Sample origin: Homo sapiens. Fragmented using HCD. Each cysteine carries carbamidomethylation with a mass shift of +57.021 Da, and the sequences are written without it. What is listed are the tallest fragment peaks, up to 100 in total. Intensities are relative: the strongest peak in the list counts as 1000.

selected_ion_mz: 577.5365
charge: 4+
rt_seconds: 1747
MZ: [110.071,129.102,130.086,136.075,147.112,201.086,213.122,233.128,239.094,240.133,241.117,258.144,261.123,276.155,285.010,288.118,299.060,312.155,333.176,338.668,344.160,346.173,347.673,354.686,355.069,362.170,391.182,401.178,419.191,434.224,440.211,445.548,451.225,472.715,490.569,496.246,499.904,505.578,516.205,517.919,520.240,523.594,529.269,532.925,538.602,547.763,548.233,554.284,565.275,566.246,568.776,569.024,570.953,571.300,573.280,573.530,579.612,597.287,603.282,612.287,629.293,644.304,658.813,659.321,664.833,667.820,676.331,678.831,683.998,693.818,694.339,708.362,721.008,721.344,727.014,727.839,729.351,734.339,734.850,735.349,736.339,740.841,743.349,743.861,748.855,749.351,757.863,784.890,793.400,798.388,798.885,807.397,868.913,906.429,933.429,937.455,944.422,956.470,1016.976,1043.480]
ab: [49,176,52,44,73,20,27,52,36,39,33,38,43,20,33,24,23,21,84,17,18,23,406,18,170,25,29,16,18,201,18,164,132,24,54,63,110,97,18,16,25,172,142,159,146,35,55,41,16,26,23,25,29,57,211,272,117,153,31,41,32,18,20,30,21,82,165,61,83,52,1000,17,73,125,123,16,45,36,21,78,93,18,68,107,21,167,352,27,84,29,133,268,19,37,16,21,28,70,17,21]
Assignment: KEALEHKDREDYVPYTGEK, probability 99%
Mods: none; Chemical formula: C101H155N27O35; Calculated monoisotopic mass: 2306.1179 Da; Bond coverage: 14 of 18; Protein match: Tropomodulin-3 (TMOD3, Q9NYL9); Taxon: Homo sapiens; Measured neutral mass: 2306.117 Da; Stretches of unproven order: A3-L4, D8-D11
Annotation: 110.071 imm H, 129.102 y1-H2O, 130.086 y1-NH3, 136.075 imm Y, 147.112 y1, 201.086 int. EA, 213.122 b4-NH3 2+, 233.128 int. PY-CO, 240.133 b2-H2O, 241.117 b2-NH3, 258.144 b2, 261.123 int. PY, 276.155 y2, 288.118 int. TGE, 312.155 b3-NH3, 333.176 y3, 338.668 y6-H2O 2+, 344.160 int. PYT-H2O, 346.173 b6-NH3 2+, 347.673 y6 2+, 354.686 b6 2+, 362.170 int. PYT, 401.178 int. DRE, 419.191 int. PYTG, 434.224 y4, 451.225 b11 3+, 505.578 b12 3+, 516.205 int. DRED, 529.269 int. KDRE, 538.602 b13 3+, 548.233 int. PYTGE, 554.284 b5-NH3, 570.953 b14 3+, 573.280 prec-NH3 4+, 573.530 prec-NH3 4+ 13C, 579.612 y14 3+, 597.287 y5, 667.820 b11-NH3 2+, 676.331 b11 2+, 683.998 y17 3+, 694.339 y6, 708.362 b6, 721.008 b18 3+, 721.344 b18 3+ 13C, 727.014 y18 3+, 736.339 y12 2+, 748.855 b12-H2O 2+, 749.351 b12-NH3 2+, 757.863 b12 2+, 793.400 y7, 798.388 b13-H2O 2+, 798.885 b13-NH3 2+, 807.397 b13 2+, 868.913 y14 2+, 933.429 y15 2+, 937.455 b15 2+, 956.470 y8, 1016.976 y17-NH3 2+